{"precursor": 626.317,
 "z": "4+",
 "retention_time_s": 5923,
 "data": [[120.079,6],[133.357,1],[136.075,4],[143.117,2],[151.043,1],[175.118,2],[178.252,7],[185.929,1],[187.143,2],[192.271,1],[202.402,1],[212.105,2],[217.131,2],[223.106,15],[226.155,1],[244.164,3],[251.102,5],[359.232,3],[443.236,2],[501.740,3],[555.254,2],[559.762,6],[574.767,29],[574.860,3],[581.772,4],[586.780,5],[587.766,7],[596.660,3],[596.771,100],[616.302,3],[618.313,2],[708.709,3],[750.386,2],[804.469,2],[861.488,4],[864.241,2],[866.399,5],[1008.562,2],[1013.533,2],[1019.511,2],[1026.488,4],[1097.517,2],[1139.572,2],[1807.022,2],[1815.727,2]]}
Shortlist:
  SYEPFQYLHTDIFGPVHNLPK (90%)
Modified residues: none; Intensity explained: 17%; Backbone bonds with an ion: 6 of 20; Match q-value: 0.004; Specificity: one end was not made by the enzyme; Order not shown by the fragments: S1-Y2, E3-P4, F5-I12, P15-L19, P20-K21
Ions assigned: 120.079 (Imm-F); 136.075 (Imm-Y); 223.106 (a2); 226.155 (y2-H2O); 244.164 (y2); 251.102 (b2); 804.469 (y7); 861.488 (y8); 1008.562 (y9); 1013.533 (y17^2+)

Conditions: Sample details: organism: Saccharomyces cerevisiae. Cleaved with trypsin. Tandem mass spectra were obtained by HCD.